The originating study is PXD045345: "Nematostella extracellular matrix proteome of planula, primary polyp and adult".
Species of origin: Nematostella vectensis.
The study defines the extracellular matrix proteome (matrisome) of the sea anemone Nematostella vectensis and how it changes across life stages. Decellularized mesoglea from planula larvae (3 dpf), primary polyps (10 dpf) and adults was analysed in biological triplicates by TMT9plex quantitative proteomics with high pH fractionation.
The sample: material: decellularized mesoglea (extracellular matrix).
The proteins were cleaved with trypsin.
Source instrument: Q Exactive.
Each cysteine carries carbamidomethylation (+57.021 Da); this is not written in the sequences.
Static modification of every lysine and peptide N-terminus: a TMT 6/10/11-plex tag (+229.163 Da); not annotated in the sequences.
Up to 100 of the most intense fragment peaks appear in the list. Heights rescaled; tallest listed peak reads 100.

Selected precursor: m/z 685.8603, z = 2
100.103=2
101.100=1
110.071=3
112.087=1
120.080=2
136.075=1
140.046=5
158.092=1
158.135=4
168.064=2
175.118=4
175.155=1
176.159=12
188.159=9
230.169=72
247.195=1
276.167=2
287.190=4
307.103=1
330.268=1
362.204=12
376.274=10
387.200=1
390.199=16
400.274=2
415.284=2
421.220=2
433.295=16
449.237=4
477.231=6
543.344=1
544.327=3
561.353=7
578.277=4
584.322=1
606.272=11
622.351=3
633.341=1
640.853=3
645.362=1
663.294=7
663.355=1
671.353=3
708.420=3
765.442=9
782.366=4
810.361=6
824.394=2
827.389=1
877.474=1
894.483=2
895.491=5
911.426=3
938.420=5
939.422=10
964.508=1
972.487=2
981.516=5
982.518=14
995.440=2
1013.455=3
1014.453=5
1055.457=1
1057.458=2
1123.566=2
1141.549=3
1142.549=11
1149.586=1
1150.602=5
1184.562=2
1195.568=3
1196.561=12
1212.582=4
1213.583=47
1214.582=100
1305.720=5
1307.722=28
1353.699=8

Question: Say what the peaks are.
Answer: imm(F) at 120.080; cleaved tag at 230.169; a1 at 362.204; y1 at 376.274; b1 at 390.199; y2-18 at 415.284; y2 at 433.295; a2 at 449.237; b2 at 477.231; y3-18 at 543.344; y3-17 at 544.327; y3 at 561.353; a3 at 578.277; b3 at 606.272; b4 at 663.294; y4 at 708.420; y5 at 765.442; a5 at 782.366; b5 at 810.361; y6 at 894.483; b6 at 938.420; y7 at 981.516; b7 at 995.440

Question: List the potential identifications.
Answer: CSEGFQGK, probability 0.99

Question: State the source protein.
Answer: EGF-like domain-containing protein (NEMVEDRAFT_v1g213913, A7SKZ9), residues 574 to 581.